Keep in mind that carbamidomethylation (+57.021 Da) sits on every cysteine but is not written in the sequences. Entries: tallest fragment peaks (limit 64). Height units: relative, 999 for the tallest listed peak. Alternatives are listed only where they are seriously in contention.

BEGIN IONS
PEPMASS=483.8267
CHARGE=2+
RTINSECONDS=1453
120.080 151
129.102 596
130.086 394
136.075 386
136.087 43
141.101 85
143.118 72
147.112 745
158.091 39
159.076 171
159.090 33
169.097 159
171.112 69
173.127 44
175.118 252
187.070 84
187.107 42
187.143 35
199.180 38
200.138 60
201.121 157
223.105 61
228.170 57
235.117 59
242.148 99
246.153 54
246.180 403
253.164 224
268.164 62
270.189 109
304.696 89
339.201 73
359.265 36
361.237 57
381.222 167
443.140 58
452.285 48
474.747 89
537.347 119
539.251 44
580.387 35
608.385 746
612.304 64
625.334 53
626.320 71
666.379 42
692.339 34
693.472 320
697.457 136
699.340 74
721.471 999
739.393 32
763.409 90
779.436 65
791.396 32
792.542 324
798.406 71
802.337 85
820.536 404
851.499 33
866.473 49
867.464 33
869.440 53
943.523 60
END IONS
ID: LRPAVAIVK, very strong
Cleavages seen: 5 of 8
Stretches of unproven order: L1-R2, P3-V5
Fragment annotation:
147.112: y(1)
246.180: y(2)
359.265: y(3)
697.457: y(7)
270.189: b(2)
537.347: b(5)
608.385: b(6)
304.696: b(6)^2
721.471: b(7)
361.237: b(7)^2
820.536: b(8)
129.102: y(1)-H2O
130.086: y(1)-NH3
228.170: y(2)-H2O
253.164: b(2)-NH3
580.387: a(6)
693.472: a(7)
792.542: a(8)
141.101: int. PA-CO
143.118: int. AV-CO
169.097: int. PA
171.112: int. AV
242.148: int. AVA
268.164: int. PAV
339.201: int. PAVA
452.285: int. PAVAI

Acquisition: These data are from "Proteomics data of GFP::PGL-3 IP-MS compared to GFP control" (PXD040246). The sample was taken from Caenorhabditis elegans. Sample details: material: embryos; treatment: heat stress (26 °C); extract: GFP-Trap immunoprecipitation. Protein cleavage by trypsin. The mass spectrometer used was Orbitrap Exploris 480, with HCD as the fragmentation method.